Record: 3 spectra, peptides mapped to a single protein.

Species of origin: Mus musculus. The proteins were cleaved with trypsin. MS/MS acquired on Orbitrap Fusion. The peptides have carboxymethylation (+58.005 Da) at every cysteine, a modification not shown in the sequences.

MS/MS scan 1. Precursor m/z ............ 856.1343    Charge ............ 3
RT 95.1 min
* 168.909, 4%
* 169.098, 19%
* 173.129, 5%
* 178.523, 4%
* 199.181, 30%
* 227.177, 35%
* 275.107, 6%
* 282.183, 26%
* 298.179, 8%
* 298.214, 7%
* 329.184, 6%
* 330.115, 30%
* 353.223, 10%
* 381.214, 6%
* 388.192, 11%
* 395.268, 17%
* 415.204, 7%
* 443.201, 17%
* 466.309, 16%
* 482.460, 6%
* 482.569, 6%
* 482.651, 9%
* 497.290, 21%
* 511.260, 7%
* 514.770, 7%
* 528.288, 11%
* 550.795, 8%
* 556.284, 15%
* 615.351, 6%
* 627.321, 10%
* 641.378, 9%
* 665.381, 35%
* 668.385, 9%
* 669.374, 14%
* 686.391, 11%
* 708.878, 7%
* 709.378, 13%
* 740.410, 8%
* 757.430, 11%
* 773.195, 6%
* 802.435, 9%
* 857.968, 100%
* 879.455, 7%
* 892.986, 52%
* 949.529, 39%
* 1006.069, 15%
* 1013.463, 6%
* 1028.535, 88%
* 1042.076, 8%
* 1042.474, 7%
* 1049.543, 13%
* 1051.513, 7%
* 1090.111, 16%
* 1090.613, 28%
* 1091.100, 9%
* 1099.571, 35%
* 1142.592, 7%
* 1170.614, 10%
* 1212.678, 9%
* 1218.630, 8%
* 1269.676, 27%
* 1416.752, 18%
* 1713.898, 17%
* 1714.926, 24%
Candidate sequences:
1) LLCPAILAPSLFGLAPEHPAPGPAR - 99%
Annotation: 497.29 is y5 | 665.38 is y7 +PA | 802.44 is y8 +H | 1028.54 is y10 +PE | 514.77 is y10^2 | 1099.57 is y11 +A | 1269.68 is y13 +GL | 1416.75 is y14 +F | 708.88 is y14^2 | 1713.90 is y17 +PSL | 892.99 is y18^2 +A | 949.53 is y19^2 +L | 1006.07 is y20^2 +I | 1090.11 is y22^2 +PA | 1170.61 is y23^2 +C | 227.18 is b2 +LL | 388.19 is b3 +C | 556.28 is b5 +PA | 669.37 is b6 +I | 199.18 is a2 | 528.29 is a5 | 641.38 is a6 | 169.10 is int(PA) | 275.11 is int(LC) | 282.18 is int(PAI) | 298.18 is int(PSL) | 298.21 is int(AIL) | 330.12 is int(CPA) | 395.27 is int(PAIL) | 443.20 is int(LCPA) | 466.31 is int(PAILA) | 615.35 is int(PSLFGL) | 1090.61 is y22^2 13C

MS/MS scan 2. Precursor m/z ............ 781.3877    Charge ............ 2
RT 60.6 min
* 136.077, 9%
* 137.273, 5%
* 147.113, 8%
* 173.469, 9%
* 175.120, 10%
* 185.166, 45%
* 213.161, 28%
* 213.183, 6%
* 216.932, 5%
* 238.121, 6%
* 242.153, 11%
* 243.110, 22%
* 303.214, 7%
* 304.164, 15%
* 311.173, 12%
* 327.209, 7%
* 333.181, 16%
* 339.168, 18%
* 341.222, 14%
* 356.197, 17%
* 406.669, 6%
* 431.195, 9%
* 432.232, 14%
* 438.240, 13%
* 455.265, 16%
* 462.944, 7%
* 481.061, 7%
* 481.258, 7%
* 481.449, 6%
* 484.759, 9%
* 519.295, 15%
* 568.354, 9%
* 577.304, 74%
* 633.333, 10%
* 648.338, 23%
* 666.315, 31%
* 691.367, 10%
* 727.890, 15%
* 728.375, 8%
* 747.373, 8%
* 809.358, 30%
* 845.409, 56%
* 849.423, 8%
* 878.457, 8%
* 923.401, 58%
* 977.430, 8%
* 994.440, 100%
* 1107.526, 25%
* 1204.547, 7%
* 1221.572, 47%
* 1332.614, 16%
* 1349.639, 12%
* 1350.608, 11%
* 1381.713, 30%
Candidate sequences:
1) VIQNLANCAPFGEK - 99%
Annotation: 147.11 is y1 +K | 333.18 is y3 +GE | 577.30 is y5 +PF | 648.34 is y6 +A | 809.36 is y7 +C | 923.40 is y8 +N | 994.44 is y9 +A | 1107.53 is y10 +L | 1221.57 is y11 +N | 1349.64 is y12 +Q | 213.16 is b2 +VI | 341.22 is b3 +Q | 455.27 is b4 +N | 568.35 is b5 +L | 1204.55 is y11-17 | 1332.61 is y12-17 | 666.32 is y12-18^2 | 438.24 is b4-17 | 185.17 is a2 | 242.15 is int(IQ) | 243.11 is int(QN) | 356.20 is int(IQN) | 431.20 is int(PFGE)

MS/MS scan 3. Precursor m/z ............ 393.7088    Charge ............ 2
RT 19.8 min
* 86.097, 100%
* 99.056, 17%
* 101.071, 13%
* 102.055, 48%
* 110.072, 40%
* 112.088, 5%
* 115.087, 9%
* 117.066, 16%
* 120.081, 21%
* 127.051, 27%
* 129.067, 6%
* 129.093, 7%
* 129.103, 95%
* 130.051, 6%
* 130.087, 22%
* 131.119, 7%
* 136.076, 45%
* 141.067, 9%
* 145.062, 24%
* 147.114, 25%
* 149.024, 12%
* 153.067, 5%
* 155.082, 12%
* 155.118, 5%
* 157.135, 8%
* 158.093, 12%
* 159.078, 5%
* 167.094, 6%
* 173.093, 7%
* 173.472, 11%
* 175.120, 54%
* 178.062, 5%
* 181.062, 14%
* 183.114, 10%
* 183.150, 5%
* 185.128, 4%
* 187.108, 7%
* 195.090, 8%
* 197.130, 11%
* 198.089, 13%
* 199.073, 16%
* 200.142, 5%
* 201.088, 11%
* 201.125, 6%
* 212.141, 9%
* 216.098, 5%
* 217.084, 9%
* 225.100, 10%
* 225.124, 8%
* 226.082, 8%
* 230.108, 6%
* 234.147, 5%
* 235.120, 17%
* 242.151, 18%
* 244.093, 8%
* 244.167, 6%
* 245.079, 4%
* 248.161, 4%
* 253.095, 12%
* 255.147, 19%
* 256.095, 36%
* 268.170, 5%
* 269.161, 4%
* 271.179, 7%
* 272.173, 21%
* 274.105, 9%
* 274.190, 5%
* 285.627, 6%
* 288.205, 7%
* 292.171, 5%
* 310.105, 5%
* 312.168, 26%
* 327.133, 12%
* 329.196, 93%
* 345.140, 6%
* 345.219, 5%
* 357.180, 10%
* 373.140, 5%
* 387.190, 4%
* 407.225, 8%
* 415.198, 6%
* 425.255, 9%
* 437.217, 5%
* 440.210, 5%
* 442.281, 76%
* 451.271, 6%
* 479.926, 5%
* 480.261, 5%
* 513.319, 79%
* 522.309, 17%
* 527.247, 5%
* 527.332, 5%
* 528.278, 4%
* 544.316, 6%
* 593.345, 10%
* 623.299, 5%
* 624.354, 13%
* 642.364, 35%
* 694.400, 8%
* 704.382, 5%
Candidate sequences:
1) GSEALGPR - 99%
Annotation: 175.12 is y1 +R | 272.17 is y2 +P | 329.20 is y3 +G | 442.28 is y4 +L | 513.32 is y5 +A | 642.36 is y6 +E | 145.06 is b2 +GS | 274.11 is b3 +E | 345.14 is b4 +A | 158.09 is y1-17 | 255.15 is y2-17 | 312.17 is y3-17 | 425.26 is y4-17 | 624.35 is y6-18 | 127.05 is b2-18 | 256.10 is b3-18 | 327.13 is b4-18 | 440.21 is b5-18 | 117.07 is a2 | 155.08 is int(GP) | 157.14 is int(AL-28) | 173.09 is int(EA-28) | 185.13 is int(AL) | 199.07 is int(SE-18) | 201.09 is int(EA) | 217.08 is int(SE) | 242.15 is int(ALG) | 268.17 is int(LGP) | 86.10 is imm(L/I) | 102.06 is imm(E) | 112.09 is imm(R-17)

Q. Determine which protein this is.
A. RAS protein activator like-3 (Rasal3, Q8C2K5).

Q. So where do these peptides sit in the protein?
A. GSEALGPR (621-628), LLCPAILAPSLFGLAPEHPAPGPAR (638-662), VIQNLANCAPFGEK (670-683).

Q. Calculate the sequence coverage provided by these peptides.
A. The protein has 1041 residues and they cover 47 of them (5%).